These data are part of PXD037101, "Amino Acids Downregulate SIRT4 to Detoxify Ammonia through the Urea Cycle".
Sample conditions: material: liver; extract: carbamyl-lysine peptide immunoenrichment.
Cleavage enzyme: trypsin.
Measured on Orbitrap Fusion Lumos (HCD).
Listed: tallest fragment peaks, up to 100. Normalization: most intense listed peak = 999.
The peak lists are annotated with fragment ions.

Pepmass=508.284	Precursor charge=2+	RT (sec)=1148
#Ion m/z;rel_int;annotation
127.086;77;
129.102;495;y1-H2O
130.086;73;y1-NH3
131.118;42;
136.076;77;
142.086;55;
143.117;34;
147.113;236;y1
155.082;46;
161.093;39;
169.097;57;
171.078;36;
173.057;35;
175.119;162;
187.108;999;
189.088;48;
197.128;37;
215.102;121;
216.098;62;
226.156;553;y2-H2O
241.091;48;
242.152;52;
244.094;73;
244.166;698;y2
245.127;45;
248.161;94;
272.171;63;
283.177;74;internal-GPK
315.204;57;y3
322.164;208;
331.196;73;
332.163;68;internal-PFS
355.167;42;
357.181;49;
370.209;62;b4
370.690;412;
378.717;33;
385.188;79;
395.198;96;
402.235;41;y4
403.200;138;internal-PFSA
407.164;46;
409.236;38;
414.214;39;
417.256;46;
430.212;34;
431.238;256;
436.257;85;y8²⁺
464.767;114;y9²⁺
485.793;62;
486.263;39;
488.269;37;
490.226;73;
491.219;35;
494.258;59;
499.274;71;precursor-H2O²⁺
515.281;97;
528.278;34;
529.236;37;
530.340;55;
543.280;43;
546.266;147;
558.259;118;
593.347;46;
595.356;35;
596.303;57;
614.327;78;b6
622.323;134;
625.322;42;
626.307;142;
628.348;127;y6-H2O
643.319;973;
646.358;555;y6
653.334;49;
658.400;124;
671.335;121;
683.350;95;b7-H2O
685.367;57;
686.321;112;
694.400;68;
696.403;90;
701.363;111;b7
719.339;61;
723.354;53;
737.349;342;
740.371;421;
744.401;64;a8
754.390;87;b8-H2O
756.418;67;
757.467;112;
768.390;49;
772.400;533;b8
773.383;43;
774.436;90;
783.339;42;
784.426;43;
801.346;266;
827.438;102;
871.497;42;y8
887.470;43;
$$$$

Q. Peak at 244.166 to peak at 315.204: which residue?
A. The two peaks differ by 71.038; this matches alanine (A), residue mass 71.037.

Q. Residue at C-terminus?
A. K, lysine.

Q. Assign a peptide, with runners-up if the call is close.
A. SGPKPFSAPK [99%]